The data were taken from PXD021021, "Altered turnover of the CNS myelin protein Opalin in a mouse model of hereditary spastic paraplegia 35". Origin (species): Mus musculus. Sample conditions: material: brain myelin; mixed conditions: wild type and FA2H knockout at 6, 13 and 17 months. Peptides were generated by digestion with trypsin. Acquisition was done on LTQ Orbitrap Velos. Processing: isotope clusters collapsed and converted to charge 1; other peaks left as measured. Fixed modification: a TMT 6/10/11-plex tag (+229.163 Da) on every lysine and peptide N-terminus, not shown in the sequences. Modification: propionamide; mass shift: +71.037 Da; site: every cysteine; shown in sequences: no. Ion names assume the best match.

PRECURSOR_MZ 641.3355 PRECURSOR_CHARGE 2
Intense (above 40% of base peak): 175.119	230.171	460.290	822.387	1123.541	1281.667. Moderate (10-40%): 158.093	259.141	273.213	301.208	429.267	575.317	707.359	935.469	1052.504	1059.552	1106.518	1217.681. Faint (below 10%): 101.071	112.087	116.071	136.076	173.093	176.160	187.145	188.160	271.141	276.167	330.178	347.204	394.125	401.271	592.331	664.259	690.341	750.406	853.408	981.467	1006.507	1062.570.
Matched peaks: 175.12 is y1, 276.17 is y2, 347.20 is y3, 460.29 is y4, 575.32 is y5, 690.34 is y6, 853.41 is y7, 981.47 is y8, 301.21 is b1, 429.27 is b2, 592.33 is b3, 707.36 is b4, 822.39 is b5, 935.47 is b6, 1006.51 is b7, 158.09 is y1-NH3, 259.14 is y2-NH3, 330.18 is y3-NH3, 273.21 is a1, 401.27 is a2, 1281.67 is precursor, 173.09 is internal AT, 394.13 is internal YDD, 101.07 is imm(Q), 112.09 is imm(R-NH3), 136.08 is imm(Y), 230.17 is cleaved tag
Candidate: AQYDDIATR [99%]
Elemental formula: C52[13C]4H89N14[15N]O19
Cleavages seen: 8 of 8
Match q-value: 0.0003